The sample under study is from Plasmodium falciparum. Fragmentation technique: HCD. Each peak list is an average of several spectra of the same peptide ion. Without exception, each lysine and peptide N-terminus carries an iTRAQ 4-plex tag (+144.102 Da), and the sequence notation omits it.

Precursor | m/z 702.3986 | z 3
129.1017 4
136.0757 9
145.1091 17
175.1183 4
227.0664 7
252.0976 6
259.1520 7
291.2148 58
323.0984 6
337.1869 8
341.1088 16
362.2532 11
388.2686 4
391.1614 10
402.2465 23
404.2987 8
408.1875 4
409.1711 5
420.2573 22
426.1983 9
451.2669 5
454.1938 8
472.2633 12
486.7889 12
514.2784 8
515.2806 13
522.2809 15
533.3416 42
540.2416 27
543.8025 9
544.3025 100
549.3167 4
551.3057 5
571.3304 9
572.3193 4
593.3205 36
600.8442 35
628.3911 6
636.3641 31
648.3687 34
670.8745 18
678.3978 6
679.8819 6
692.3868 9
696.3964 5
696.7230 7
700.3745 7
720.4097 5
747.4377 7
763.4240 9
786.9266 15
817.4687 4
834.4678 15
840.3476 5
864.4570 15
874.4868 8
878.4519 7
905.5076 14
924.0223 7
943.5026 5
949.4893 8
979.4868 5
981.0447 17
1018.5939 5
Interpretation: NVNVEKDIASVDIEK
Probability: 99%
Share of listed intensity explained: 61% | Stretches of unproven order: none
Marked peaks: y1 +K (291.2148); y2 +E (420.2573); y3 +I (533.3416); y4 +D (648.3687); y5 +V (747.4377); y6 +S (834.4678); y7 +A (905.5076); y8 +I (1018.5939); y12++ (817.4687); y13++ +N (874.4868); y14++ +V (924.0223); b1 +N (259.1520); b3 +VN (472.2633); b4 +V (571.3304); b5 +E (700.3745); b6++ +K (486.7889); b7++ +D (544.3025); b8++ +I (600.8442); b9++ +A (636.3641); b10++ +S (679.8819); b12++ +VD (786.9266); y2-H2O (402.2465); b10-H2O++ (670.8745); b11-H2O++ (720.4097); precursor-H2O+++ (696.3964); precursor-NH3+++ (696.7230); intact tag (145.1091)